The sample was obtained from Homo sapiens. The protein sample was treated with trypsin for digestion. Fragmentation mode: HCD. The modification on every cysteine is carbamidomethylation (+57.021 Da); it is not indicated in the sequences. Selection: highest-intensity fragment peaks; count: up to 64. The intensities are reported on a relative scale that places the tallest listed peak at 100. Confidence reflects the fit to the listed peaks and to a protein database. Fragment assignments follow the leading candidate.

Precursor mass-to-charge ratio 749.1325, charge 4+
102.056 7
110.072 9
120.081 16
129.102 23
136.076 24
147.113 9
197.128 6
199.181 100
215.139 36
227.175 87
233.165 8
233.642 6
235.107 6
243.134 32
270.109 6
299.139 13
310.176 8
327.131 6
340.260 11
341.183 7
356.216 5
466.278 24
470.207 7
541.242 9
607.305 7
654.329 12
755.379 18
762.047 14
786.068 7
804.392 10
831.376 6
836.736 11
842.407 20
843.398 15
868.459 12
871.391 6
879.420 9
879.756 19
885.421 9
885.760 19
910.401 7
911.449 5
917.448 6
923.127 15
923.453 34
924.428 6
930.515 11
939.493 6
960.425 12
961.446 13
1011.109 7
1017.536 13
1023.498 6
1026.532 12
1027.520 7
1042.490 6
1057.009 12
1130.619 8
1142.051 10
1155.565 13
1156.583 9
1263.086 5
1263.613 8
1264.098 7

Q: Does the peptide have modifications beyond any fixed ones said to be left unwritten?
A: Nope.

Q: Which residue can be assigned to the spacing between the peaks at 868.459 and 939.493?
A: Observed difference: 71.034. Matching residue: alanine (A). Residue mass: 71.037.

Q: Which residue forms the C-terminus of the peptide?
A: K, that is, lysine.

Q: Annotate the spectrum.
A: 147.113 [y1], 310.176 [y2], 470.207 [y3], 541.242 [y4], 654.329 [y5], 755.379 [y6], 868.459 [y7], 939.493 [y8], 1026.532 [y9], 1155.565 [y10], 1057.009 [y18^2], 1142.051 [y20^2], 804.392 [y22^3], 842.407 [y23^3], 885.421 [y24^3], 923.127 [y25^3], 227.175 [b2], 340.260 [b3], 129.102 [y1-H2O], 911.449 [b17-NH3^2], 199.181 [a2], 197.128 [internal-LT-H2O], 215.139 [internal-LT], 243.134 [internal-LE], 356.216 [internal-LLE], 102.056 [immonium E], 110.072 [immonium H], 120.081 [immonium F], 136.076 [immonium Y], 885.760 [y24^3 iso1], 923.453 [y25^3 iso1]

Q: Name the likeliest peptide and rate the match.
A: LLLENGAGINTHSNEFKESALTLACYK (very strong, 99%)

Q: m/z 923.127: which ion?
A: The ion y25^3 accounts for m/z 923.127: the last 25 residues (LENGAGINTHSNEFKESALTLACYK), charge 3+.

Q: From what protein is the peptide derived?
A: Ankyrin repeat domain-containing protein 17 (ANKRD17, O75179), residues 385 to 411.

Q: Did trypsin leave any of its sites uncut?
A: The chain stayed uncut after K17, which makes 1.